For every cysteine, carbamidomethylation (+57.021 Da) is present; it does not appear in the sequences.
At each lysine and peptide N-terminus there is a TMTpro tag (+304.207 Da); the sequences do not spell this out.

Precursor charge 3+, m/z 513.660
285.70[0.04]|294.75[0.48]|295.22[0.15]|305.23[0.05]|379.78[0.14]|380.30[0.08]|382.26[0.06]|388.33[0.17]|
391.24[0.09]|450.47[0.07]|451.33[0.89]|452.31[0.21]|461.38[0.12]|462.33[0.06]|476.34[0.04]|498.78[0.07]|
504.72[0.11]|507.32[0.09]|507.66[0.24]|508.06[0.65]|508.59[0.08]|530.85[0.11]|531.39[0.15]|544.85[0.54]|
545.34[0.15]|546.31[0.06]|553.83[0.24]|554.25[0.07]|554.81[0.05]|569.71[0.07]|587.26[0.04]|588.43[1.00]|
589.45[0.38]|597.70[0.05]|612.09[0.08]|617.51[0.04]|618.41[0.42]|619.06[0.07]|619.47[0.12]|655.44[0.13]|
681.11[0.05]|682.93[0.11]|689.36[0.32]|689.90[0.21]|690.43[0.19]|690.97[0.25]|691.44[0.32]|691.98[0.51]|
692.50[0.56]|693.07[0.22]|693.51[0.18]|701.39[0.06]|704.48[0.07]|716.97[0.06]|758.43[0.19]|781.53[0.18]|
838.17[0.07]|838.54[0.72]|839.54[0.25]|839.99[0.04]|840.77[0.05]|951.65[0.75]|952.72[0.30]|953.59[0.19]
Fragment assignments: 294.75 (y2 2+), 379.78 (y4 2+), 382.26 (b4-H2O 2+), 391.24 (b4 2+), 451.33 (y1), 452.31 (y1 isotope), 461.38 (y5 2+), 476.34 (b6 2+), 508.06 (p-H2O 3+), 544.85 (b7 2+), 588.43 (y2), 589.45 (y2 isotope), 618.41 (b3), 701.39 (y3), 758.43 (y4), 781.53 (b4), 838.54 (b5), 839.54 (b5 isotope), 951.65 (b6), 952.72 (b6 isotope)
Ranking:
- LSLYGIHK, probability 98%
Mods: only the fixed ones | Monoisotopic mass: 1537.9477 Da | Share of listed intensity explained: 55% | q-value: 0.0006 | Neutral mass: 1537.958 Da | Peptide ends: one end was not made by the enzyme | Stretches of unproven order: L1-L3

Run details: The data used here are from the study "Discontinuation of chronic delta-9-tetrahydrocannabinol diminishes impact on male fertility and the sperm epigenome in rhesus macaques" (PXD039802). Sample origin: Macaca mulatta. Experimental condition: run type: fraction series; material: seminal fluid; mixed conditions: pre-THC, moderate THC, heavy THC and post-discontinuation samples plus pooled reference. Cleaved with trypsin. Note that the instrument was Orbitrap Fusion. Fragments were measured at unit resolution, so match them within 0.5 m/z.